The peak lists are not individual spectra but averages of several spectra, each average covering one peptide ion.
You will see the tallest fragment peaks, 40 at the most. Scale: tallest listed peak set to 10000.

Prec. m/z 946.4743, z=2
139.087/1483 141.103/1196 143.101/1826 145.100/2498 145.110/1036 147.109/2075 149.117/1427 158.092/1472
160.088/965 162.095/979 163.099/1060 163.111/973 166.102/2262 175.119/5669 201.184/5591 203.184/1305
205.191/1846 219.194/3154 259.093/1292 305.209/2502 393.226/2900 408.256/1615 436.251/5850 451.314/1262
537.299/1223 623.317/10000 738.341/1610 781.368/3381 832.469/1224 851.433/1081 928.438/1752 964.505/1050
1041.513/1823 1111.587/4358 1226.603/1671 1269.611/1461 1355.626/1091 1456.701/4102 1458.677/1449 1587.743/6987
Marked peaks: {"y1 +R": 175.119, "y3 +FA": 393.226, "y5 +TE": 623.317, "y6 +D": 738.341, "y7 +L": 851.433, "y8 +L": 964.505, "y9 +F": 1111.587, "y10 +D": 1226.603, "y11 +E": 1355.626, "y12 +T": 1456.701, "b1 +(itraq8)-M": 436.251, "b2 +T": 537.299, "b4 +ED": 781.368, "b5 +F": 928.438, "b6 +L": 1041.513, "b8 +LD": 1269.611, "y1-NH3": 158.092, "a1": 408.256, "tag ion": 305.209}
Call: (itraq8)-MTEDFLLDTEFAR
Match confidence: 99%
Modified residues: an iTRAQ 8-plex tag on the N-terminus
Formula: C77[13C]7H130N19[15N]O27S
Calculated monoisotopic mass: 1890.9340 Da
Protein match: Uronate isomerase (uxaC, P0A8G3)
Protein positions: 5-17
Species: Escherichia coli
Order not shown by the fragments: T9-E10, F11-A12

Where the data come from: Sampled organism(s): Escherichia coli. Fragmentation mode: HCD.